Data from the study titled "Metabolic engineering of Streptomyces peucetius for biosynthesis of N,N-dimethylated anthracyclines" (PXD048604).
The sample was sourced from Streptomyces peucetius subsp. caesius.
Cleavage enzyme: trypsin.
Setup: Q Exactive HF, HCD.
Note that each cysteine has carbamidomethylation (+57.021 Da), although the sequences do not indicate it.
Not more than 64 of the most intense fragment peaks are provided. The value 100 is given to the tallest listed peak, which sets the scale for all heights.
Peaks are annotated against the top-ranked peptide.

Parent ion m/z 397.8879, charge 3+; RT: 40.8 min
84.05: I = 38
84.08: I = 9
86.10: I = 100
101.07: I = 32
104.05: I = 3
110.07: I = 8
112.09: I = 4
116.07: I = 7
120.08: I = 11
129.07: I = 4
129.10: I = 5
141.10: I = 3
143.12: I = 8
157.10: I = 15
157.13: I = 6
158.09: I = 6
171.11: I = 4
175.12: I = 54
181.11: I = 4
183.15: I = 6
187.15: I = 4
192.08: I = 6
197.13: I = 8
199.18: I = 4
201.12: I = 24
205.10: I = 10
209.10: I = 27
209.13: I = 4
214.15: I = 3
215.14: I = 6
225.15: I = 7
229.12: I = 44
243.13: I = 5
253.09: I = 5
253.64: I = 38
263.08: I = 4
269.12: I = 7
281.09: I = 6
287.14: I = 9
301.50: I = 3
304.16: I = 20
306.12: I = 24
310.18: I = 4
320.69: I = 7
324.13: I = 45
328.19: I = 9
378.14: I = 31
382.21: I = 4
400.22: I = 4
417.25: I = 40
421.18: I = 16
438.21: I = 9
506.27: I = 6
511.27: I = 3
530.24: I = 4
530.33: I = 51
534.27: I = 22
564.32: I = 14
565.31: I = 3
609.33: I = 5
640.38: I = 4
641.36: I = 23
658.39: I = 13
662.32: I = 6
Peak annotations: {"y1 +R": 175.12, "y2 +E": 304.16, "y3 +L": 417.25, "y3 2+": 209.13, "y4 +L": 530.33, "y5 +Q": 658.39, "b2 +AH": 209.10, "b3 +D": 324.13, "b4 +P": 421.18, "b5 +I": 534.27, "b6 +Q": 662.32, "y1-NH3": 158.09, "y2-NH3": 287.14, "y3-NH3": 400.22, "y5-H2O": 640.38, "y5-NH3": 641.36, "y5-H2O 2+": 320.69, "b3-H2O": 306.12, "a2": 181.11, "a5": 506.27, "internal LE-CO": 215.14, "internal LE": 243.13, "internal HD": 253.09, "immonium E-H2O": 84.05, "immonium L/I": 86.10, "immonium Q": 101.07, "immonium H": 110.07, "immonium R-NH3": 112.09}
Proposed sequence: AHDPIQLLER [99%]
PTMs: none
Elemental formula: C52H86N16O16
Precursor mass error: +0.9 ppm
Share of listed intensity explained: 63%
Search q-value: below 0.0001
Protein: Pyruvate dehydrogenase (Acetyl-transferring) E1 component subunit alpha (pdhA, A0ABY6IHU1)
Position in protein: 299-308
Protein's organism: Streptomyces peucetius
Order not shown by the fragments: A1-H2